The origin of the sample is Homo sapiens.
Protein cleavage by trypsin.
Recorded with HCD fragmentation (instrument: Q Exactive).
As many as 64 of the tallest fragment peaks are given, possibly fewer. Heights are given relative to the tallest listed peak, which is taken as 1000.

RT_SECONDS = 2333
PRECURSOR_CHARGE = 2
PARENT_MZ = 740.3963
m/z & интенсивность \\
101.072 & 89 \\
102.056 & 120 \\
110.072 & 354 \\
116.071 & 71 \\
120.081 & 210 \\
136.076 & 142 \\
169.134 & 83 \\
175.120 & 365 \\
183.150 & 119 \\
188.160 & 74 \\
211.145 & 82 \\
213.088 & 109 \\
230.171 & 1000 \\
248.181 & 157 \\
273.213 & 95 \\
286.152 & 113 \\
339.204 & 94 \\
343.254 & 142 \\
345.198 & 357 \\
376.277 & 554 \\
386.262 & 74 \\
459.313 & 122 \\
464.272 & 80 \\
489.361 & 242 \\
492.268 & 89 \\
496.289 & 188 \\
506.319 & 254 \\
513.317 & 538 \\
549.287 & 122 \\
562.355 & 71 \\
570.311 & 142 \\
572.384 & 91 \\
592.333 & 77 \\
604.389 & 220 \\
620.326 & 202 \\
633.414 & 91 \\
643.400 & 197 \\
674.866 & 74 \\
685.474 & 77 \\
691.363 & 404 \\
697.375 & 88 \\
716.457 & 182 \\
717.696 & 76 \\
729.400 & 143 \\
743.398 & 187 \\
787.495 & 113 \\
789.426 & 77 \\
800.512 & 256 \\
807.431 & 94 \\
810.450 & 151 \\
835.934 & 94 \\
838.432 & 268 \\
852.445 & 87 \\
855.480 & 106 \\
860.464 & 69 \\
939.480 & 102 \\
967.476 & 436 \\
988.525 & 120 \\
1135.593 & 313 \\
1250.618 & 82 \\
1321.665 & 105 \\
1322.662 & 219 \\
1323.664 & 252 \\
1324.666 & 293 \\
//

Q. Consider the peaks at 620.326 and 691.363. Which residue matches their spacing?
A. Gap: 71.037 | Match: alanine (A) | Residue mass: 71.037

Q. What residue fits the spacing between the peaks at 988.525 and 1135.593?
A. Delta = 147.068; match: phenylalanine (F) (residue mass 147.068).

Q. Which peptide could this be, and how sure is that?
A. [TMT6plex]-DFGAAFEPLQR [99%]

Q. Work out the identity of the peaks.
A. 230.171 cleaved tag; 513.317 y4+; 967.476 b7+; 691.363 b5+; 175.120 y1+; 345.198 b1+; 1135.593 y10+; 838.432 b6+; 120.081 immonium F; 620.326 b4+; 496.289 y4-NH3+; 549.287 b3+; 102.056 immonium E; 988.525 y9+; 286.152 y2-NH3+; 939.480 a7+; 339.204 internal PLQ; 492.268 b2+; 101.072 immonium Q; 464.272 a2+; 592.333 a4+; 789.426 y6+; 860.464 y7+